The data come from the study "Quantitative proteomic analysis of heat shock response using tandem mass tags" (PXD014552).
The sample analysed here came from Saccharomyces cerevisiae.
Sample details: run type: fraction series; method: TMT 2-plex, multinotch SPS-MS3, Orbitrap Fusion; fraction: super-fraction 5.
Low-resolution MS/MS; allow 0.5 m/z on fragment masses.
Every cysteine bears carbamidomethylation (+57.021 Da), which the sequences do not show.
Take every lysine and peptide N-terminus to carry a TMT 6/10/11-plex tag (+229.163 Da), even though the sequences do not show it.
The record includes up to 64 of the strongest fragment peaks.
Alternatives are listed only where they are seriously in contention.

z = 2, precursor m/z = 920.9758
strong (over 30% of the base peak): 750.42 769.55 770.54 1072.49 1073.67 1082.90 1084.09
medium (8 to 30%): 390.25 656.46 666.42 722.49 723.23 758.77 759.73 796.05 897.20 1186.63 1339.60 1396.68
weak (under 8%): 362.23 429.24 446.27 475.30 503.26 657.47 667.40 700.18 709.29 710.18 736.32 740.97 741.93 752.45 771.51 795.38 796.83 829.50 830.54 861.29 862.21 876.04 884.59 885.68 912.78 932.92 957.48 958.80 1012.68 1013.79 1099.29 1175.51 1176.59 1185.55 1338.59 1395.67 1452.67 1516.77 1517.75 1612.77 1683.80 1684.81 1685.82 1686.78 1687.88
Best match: CIYYQDLPLPSSR
Conf.: confident, 99%
Mods: only the fixed ones
Calculated mass: 1839.9392 Da
Precursor mass error: -1.2 ppm
Intensity explained: 27%
Observed mass: 1839.937 Da
Matched peaks: 769.55 = y7, 1072.49 = b6, 656.46 = y6, 666.42 = b3, 390.25 = b1, 503.26 = b2, 1185.55 = b7, 446.27 = y4, 829.50 = b4, 667.40 = b3 M+1, 475.30 = a2, 362.23 = a1, 884.59 = y8, 1338.59 = y11, 429.24 = y4-NH3, 1175.51 = y10, 957.48 = b5, 1395.67 = b9, 752.45 = y7-NH3, 1012.68 = y9